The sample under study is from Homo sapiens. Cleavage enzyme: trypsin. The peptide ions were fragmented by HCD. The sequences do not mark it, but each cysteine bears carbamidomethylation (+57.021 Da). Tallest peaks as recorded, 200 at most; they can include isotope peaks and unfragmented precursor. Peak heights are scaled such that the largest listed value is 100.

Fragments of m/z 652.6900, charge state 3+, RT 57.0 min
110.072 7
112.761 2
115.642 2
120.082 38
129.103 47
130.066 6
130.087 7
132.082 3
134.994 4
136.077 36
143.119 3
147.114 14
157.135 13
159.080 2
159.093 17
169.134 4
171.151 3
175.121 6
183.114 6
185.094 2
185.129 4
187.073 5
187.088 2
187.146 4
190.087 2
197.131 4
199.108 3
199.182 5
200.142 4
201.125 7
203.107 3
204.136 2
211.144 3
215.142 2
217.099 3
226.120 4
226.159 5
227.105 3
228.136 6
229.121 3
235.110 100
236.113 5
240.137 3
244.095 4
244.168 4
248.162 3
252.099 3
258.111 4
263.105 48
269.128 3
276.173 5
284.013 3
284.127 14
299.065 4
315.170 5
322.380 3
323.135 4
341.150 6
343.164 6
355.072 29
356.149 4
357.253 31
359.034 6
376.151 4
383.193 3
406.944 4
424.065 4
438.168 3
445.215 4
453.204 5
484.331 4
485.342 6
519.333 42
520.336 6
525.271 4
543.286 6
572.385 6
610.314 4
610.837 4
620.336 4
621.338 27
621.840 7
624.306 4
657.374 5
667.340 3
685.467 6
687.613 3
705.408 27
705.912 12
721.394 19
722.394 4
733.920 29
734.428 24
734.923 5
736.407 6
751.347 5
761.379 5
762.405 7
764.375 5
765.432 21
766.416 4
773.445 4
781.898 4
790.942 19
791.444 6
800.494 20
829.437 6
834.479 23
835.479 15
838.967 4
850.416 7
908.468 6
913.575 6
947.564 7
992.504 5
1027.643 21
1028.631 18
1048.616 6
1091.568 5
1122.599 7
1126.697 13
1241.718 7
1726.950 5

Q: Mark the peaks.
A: 147.114 y_1 +K, 357.253 y_3 +PL, 572.385 y_5 +SK, 685.467 y_6 +I, 800.494 y_7 +D, 913.575 y_8 +L, 1126.697 y_10 +VN, 1241.718 y_11 +D, 705.408 y_13²⁺ +PA, 733.920 y_14²⁺ +G, 790.942 y_15²⁺ +N, 263.105 b_2 +DF, 129.103 y_1-H2O, 130.087 y_1-NH3, 838.967 y_16-NH3²⁺, 235.110 a_2, 226.120 int(GPA), 269.128 int(NGP), 284.127 int(PAD), 341.150 int(GPAD), 343.164 int(NLD), 383.193 int(PADV), 120.082 Imm-F, 236.113 a_2 13C, 705.912 y_13²⁺ 13C, 734.428 y_14²⁺ 13C, 734.923 y_14²⁺ 13C2, 791.444 y_15²⁺ 13C

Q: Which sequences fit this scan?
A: DFLNGPADVNLDISKPLK [very strong]

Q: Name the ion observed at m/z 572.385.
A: Ion: y_5. m/z: 572.385. Corresponds to the last 5 residues (SKPLK), charge 1+.